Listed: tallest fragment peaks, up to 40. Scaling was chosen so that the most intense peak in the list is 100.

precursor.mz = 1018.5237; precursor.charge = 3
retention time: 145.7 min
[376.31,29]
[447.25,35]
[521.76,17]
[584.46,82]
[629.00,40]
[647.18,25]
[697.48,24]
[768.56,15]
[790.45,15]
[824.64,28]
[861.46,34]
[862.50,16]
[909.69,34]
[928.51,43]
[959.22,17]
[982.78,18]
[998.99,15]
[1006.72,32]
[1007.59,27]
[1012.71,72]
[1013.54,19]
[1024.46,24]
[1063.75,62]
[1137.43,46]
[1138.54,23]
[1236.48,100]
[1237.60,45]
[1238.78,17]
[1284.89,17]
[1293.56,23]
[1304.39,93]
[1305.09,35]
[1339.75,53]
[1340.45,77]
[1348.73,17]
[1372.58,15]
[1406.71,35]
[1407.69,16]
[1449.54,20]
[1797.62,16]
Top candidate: [+229.1629]-QESSEAYLVGLFEDTNLC[+57.0215]AIHAK[+229.1629]
How sure: confident
Could also be: none in contention
Elemental formula: C129[13C]8H215N31[15N]2O43S
Theoretical neutral mass: 3052.5581 Da
Explained intensity: 79%
Bonds covered: 16 of 22
Protein match: Core Histone H2A/H2B/H3 domain-containing protein (A0A671TM75)
Location: 178-200
Precursor neutral mass: 3052.549 Da
Cleavage: one end was not made by the enzyme
Annotated peaks:
376.31	y1+ +K[+229.1629]
447.25	y2+ +A
584.46	y3+ +H
697.48	y4+ +I
768.56	y5+ +A
928.51	y6+ +C[+57.0215]
521.76	y7++ +L
629.00	y9++ +TN
824.64	y12++ +FED
909.69	y14++ +GL
959.22	y15++ +V
1348.73	y22++
790.45	b5+
861.46	b6+ +A
1024.46	b7+ +Y
1137.43	b8+ +L
1236.48	b9+ +V
1293.56	b10+ +G
1406.71	b11+ +L
1797.62	b14+ +FED
1063.75	b17++ +TNL
1304.39	b21++
1339.75	b22++ +A
1006.72	b16++ or y16-H2O++
1012.71	precursor-H2O+++
862.50	b6+ iso1
1138.54	b8+ iso1
1237.60	b9+ iso1
1407.69	b11+ iso1

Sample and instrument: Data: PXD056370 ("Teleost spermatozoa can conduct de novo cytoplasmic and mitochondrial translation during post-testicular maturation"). The analysed material came from Sparus aurata. Protease: trypsin. Fragmented using CID. Fragment masses are of low resolution, good to about 0.5 m/z.